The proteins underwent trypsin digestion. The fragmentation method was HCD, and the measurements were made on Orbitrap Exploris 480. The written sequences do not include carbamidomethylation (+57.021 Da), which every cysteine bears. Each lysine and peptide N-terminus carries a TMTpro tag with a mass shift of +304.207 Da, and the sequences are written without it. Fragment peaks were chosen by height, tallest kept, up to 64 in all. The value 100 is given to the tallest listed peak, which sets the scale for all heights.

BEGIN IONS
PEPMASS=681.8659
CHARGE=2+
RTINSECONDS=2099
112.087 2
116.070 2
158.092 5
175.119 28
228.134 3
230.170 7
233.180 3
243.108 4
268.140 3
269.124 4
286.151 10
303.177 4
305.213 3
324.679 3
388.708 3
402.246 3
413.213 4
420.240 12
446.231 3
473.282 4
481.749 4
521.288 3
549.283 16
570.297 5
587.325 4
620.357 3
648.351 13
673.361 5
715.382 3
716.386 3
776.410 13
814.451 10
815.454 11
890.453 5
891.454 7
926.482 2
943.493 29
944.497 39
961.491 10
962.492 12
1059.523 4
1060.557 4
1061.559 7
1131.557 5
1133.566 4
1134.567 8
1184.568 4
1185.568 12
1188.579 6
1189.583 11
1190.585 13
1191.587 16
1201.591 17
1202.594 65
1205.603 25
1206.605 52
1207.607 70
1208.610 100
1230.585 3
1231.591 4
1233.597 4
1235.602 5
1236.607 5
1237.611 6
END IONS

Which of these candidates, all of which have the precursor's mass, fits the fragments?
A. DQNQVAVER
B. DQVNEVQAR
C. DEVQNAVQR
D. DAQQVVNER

C
Matched ions (b and y): 3 for A, 5 for B, 15 for C and 3 for D.

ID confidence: firm, 99%
Peak assignments: 112.087 (immonium R-NH3), 158.092 (y1-NH3+), 175.119 (y1+), 286.151 (y2-NH3+), 303.177 (y2+), 305.213 (cleaved tag), 402.246 (y3+), 413.213 (int VQNA), 420.240 (b1+), 473.282 (y4+), 521.288 (a2+), 549.283 (b2+), 570.297 (y5-NH3+), 587.325 (y5+), 620.357 (a3+), 648.351 (b3+), 673.361 (precursor-NH3++), 715.382 (y6+), 776.410 (b4+), 814.451 (y7+), 815.454 (y7+ 13C), 890.453 (b5+), 943.493 (y8+), 961.491 (b6+), 1060.557 (b7+)